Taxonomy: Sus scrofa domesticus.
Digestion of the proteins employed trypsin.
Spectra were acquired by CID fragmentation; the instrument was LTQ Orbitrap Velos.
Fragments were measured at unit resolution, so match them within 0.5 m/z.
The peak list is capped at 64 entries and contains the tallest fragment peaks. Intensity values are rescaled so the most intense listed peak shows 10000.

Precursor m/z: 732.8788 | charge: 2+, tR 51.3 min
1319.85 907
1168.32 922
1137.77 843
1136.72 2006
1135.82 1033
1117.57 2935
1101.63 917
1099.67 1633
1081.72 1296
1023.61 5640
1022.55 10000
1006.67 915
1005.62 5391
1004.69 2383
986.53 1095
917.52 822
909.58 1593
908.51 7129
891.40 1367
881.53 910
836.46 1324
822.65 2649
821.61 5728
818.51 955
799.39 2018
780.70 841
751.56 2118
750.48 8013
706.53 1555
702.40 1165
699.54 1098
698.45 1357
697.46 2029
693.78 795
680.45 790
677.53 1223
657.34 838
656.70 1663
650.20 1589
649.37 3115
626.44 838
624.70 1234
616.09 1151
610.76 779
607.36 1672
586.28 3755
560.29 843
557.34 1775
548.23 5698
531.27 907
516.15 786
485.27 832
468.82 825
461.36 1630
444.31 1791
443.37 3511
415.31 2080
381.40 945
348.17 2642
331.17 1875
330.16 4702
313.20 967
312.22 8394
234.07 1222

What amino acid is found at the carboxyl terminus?
K (lysine).

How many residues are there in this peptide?
14 amino acid residues.

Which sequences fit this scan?
DTLLNSATTSLNSK
Confidence: firm

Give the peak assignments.
234.07  y2
312.22  b3-H2O
330.16  b3
348.17  y3
415.31  a4
443.37  b4
461.36  y4
531.27  y5-NH3
548.23  y5
557.34  b5
626.44  b6-H2O
649.37  y6
650.20  y6 isotope
697.46  b7-H2O
750.48  y7
751.56  y7 isotope
799.39  b8-NH3
821.61  y8
822.65  y8 isotope
908.51  y9
909.58  y9 isotope
917.52  b9
986.53  b10-H2O
1022.55  y10
1023.61  y10 isotope
1099.67  b11-H2O
1117.57  b11